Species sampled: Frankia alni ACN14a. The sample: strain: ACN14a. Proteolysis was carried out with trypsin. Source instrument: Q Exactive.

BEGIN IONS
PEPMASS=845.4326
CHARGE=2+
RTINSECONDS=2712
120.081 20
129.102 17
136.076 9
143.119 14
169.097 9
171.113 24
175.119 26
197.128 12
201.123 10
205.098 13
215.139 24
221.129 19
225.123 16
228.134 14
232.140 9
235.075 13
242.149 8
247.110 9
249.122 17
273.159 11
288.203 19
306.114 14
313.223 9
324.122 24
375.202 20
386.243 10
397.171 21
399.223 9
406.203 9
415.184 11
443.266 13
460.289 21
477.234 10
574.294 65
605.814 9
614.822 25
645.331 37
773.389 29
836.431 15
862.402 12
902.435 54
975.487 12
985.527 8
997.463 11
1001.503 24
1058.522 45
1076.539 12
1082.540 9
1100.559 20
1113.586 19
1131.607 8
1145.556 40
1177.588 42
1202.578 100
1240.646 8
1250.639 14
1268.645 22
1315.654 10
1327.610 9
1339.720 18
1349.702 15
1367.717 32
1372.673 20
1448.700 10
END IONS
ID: FGLGLGSGVEQAPASGSR
Posterior probability: 0.99
Monoisotopic mass: 1688.8482 Da
Error: +1.4 ppm
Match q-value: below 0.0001
Protein's organism: Frankia alni
Order taken from the database: F1-G2, P13-A14, S15-S17
What each peak is: 175.12 [y1 +R]; 406.20 [y4 +SGS]; 574.29 [y6 +PA]; 645.33 [y7 +A]; 773.39 [y8 +Q]; 902.44 [y9 +E]; 1001.50 [y10 +V]; 1058.52 [y11 +G]; 1145.56 [y12 +S]; 1202.58 [y13 +G]; 1315.65 [y14 +L]; 1372.67 [y15 +G]; 205.10 [b2 +FG]; 375.20 [b4 +LG]; 836.43 [prec-H2O^2]; 143.12 [int. GL-CO]; 169.10 [int. AP]; 171.11 [int. GL]; 228.13 [int. GLG]; 120.08 [imm. F]